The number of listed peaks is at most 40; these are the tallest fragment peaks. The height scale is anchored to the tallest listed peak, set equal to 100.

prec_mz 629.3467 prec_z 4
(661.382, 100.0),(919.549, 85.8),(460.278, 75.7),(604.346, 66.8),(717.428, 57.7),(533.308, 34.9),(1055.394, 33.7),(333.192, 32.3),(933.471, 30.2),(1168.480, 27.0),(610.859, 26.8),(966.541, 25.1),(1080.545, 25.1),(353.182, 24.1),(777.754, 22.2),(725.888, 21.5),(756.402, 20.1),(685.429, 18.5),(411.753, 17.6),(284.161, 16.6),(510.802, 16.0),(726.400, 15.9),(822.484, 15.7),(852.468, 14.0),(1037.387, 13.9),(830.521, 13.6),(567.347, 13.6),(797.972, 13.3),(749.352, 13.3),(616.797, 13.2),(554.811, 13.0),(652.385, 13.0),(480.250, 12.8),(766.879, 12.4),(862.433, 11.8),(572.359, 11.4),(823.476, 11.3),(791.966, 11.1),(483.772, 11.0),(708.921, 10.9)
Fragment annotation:
572.359	y5
685.429	y6 +L
822.484	y7 +H
411.753	y7^2
919.549	y8 +P
460.278	y8^2
510.802	y9^2 +T
567.347	y10^2 +L
610.859	y11^2 +S
661.382	y12^2 +T
862.433	b8
933.471	b9 +A
1080.545	b10 +F
652.385	y12-H2O^2
708.921	y13-H2O^2
Best hit: LAFSEKDAAFLTSLTPHLLNAVR (prob. 99%)
Chemical formula: C115H184N30O33 | Calculated monoisotopic mass: 2513.3642 Da | Error: -2.6 ppm | Cleavages seen: 11 of 22 | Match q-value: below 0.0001 | Order taken from the database: L1-A8, L19-R23
Probable second peptide in the scan: GPPTPDDMDELLATVWK/3 at m/z 628.97, with y2 333.192, b4 353.182, y4 533.308, y5 604.346, y6 717.428, b10 1055.394, b11 1168.480

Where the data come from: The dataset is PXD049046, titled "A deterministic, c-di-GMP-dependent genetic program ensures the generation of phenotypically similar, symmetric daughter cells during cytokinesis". Organism of origin: Myxococcus xanthus. Conditions of this sample: material: cells; treatment: biotin 100 µM and cephalexin 35 µg/ml; time: 4 h; medium: 1% CTT liquid medium; extract: streptavidin enrichment of biotinylated proteins, on-bead tryptic digest. Cleavage enzyme: trypsin. Acquired on Orbitrap Exploris 480 with HCD.